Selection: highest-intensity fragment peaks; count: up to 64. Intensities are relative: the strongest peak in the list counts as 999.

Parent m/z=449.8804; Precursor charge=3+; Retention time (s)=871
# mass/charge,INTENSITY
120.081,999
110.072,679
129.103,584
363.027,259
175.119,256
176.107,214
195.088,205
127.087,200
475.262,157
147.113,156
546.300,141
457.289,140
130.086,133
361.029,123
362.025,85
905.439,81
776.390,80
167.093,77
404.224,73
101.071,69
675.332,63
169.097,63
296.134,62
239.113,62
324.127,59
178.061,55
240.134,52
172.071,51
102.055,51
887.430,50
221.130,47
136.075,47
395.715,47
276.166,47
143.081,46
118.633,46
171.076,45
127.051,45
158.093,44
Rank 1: FTGHETEAAQTR
Posterior probability: 99%
PTMs: none | Chemical formula: C56H86N18O21 | Share of listed intensity explained: 57% | Backbone bonds with an ion: 7 of 11 | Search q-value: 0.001 | Neutral mass: 1346.619 Da
Peak annotations: 175.119 y1+ | 276.166 y2+ | 404.224 y3+ | 475.262 y4+ | 546.300 y5+ | 776.390 y7+ | 905.439 y8+ | 158.093 y1-NH3+ | 887.430 y8-H2O+ | 221.130 a2+ | 143.081 int. AA | 167.093 int. GH-CO | 195.088 int. GH | 296.134 int. TGH | 324.127 int. GHE | 101.071 immonium Q | 102.055 immonium E | 110.072 immonium H | 120.081 immonium F

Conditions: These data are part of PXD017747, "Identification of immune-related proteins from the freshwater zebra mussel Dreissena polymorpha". Sample: Dreissena polymorpha. The proteins had been digested by trypsin. Which instrument? Q Exactive HF.